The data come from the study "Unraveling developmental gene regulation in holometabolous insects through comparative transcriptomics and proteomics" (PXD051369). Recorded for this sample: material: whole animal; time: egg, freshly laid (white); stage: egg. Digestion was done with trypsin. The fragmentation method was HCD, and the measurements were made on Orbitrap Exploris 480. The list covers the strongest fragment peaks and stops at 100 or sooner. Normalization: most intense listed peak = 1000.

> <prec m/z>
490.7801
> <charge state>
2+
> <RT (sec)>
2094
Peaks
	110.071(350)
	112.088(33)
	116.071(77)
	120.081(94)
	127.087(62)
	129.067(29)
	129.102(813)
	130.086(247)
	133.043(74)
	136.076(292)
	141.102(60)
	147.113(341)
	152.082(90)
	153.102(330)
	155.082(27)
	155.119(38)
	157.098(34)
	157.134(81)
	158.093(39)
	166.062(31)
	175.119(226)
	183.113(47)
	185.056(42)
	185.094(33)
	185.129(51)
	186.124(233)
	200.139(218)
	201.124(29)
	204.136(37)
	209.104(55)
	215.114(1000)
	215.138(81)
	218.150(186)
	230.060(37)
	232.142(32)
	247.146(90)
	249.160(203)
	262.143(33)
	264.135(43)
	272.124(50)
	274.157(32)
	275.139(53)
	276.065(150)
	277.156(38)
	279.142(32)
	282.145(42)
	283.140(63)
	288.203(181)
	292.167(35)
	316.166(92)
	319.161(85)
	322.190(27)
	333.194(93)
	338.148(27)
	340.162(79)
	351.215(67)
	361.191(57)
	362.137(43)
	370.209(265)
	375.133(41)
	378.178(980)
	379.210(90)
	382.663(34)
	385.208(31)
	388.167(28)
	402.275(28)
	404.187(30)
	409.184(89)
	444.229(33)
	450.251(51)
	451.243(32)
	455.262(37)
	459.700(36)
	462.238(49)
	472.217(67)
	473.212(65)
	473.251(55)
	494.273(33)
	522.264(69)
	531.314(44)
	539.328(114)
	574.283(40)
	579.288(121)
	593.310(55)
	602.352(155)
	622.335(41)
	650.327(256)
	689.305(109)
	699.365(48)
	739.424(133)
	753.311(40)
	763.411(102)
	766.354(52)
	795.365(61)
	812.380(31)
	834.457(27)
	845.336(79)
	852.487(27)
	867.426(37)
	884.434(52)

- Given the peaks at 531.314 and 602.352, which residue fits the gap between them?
  The two peaks differ by 71.038; this matches alanine (A), residue mass 71.037.

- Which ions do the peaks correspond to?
  147.11 [y1], 218.15 [y2], 402.28 [y4], 531.31 [y5], 602.35 [y6], 370.21 [y7^2], 852.49 [y8], 455.26 [y9^2], 129.07 [b2], 379.21 [b4], 450.25 [b5], 579.29 [b6], 650.33 [b7], 763.41 [b8], 834.46 [b9], 129.10 [y1-H2O], 130.09 [y1-NH3], 200.14 [y2-H2O], 201.12 [y2-NH3], 351.22 [a4], 622.34 [a7], 272.12 [internal-AEA], 322.19 [internal-IHA], 338.15 [internal-HAE], 385.21 [internal-AEAI], 409.18 [internal-HAEA], 110.07 [immonium H]

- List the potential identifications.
  AGIHAEAIAK - 0.99